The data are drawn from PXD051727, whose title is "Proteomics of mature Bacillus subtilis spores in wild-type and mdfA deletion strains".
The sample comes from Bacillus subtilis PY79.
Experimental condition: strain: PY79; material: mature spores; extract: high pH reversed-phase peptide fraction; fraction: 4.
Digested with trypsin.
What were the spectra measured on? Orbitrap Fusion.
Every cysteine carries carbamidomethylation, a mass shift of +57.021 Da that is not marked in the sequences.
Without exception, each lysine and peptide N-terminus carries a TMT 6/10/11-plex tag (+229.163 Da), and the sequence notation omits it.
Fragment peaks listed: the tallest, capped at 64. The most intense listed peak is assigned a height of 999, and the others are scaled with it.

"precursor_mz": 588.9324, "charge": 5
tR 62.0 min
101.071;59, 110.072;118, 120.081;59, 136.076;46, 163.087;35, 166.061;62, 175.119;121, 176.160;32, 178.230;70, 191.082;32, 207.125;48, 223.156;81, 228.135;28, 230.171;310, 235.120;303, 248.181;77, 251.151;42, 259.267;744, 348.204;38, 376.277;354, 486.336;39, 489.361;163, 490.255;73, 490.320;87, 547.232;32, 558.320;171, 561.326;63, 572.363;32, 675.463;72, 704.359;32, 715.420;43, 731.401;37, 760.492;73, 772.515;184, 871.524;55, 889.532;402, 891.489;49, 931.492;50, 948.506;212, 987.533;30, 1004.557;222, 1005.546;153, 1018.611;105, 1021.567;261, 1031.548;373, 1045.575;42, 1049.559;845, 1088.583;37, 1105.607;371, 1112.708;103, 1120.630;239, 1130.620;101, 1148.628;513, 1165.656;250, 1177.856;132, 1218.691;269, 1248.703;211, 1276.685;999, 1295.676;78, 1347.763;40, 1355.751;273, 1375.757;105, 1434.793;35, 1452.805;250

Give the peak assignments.
175.119: y1 +R, 760.492: y4 +LKD, 889.532: y5 +E, 1004.557: y6 +N[Deamidated], 1105.607: y7 +T, 1218.691: y8 +I, 1355.751: y9 +H, 1452.805: y10 +P, 558.320: b3 +RGD, 891.489: b6 +YLG, 948.506: b7 +G, 1049.559: b8 +T, 1148.628: b9 +V, 1276.685: b10 +Q, 1375.757: b11 +V, 871.524: y5-18, 987.533: y6-17, 1088.583: y7-17, 1434.793: y10-18, 1045.575: y17-17^2+, 704.359: b4-17, 931.492: b7-17, 1031.548: b8-18, 1130.620: b9-18, 1021.567: a8, 1120.630: a9, 1347.763: a11, 207.125: internal-PH-28, 223.156: internal-HI-28, 228.135: internal-VQ, 235.120: internal-PH, 251.151: internal-HI, 348.204: internal-IPH, 715.420: internal-N[Deamidated]ELK, 101.071: imm. Q, 110.072: imm. H, 136.076: imm. Y, 230.171: whole tag

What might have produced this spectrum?
RGDYLGGTVQVIPHITN[Deamidated]ELKDR (0.99)

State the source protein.
CTP synthase (pyrG, P13242), residues 104 to 125.

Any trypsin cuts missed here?
Yes, 2; the enzyme did not cut after R1 and K20.

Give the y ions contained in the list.
y1, y4, y5, y6, y7, y8, y9 and y10.

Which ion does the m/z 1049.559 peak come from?
It is b8 at m/z 1049.559: the first 8 residues (RGDYLGGT), charge 1+.